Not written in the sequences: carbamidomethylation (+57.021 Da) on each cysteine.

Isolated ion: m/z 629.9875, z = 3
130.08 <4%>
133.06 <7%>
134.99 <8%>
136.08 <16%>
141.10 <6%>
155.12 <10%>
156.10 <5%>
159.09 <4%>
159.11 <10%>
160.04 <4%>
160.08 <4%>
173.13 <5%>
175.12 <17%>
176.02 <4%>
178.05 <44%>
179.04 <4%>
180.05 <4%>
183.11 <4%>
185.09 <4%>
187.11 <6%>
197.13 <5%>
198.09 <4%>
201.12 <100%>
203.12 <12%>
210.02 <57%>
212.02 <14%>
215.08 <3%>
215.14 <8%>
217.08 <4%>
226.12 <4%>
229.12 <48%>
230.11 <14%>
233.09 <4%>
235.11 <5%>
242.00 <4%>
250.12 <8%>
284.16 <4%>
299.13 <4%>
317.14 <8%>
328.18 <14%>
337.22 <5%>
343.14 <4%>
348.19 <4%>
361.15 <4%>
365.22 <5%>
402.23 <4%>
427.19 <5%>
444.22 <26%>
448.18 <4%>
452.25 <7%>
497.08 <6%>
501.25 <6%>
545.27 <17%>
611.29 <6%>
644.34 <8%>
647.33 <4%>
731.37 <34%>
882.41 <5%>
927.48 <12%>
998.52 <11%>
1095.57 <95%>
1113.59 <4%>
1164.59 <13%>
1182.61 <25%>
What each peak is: 175.12: y1 | 444.22: y4 | 545.27: y5 | 644.34: y6 | 731.37: y7 | 1113.59: y11 | 229.12: b2 | 328.18: b3 | 427.19: y4-17 | 998.52: y10-18 | 1095.57: y11-18 | 1182.61: y12-18 | 201.12: a2 | 159.11: internal-SV-28 | 185.09: internal-SP | 187.11: internal-SV | 197.13: internal-TL-18 | 215.08: internal-MT-18 | 215.14: internal-TL | 230.11: internal-TQ | 233.09: internal-MT | 299.13: internal-TQS-18 | 317.14: internal-TQS | 343.14: internal-MTQ-18 | 361.15: internal-MTQ | 448.18: internal-MTQS
First choice: DIVMTQSPATLSVTPGDR
Confidence: 90%
Close rivals: none in contention
Elemental formula: C79H134N22O29S
Monoisotopic mass: 1886.9408 Da
Intensity explained: 60%
Bond coverage: 8 of 17
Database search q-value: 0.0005
Observed mass: 1886.941 Da

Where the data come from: Derived from Mus musculus. Sample details: strain: C57BL/6J; material: testis; time: 8 weeks of age; extract: calmodulin immunoprecipitation eluate. Enzyme used for proteolysis: trypsin. Acquired on Q Exactive HF. Where isotope peaks gave a fragment's charge, it was converted to its singly charged m/z.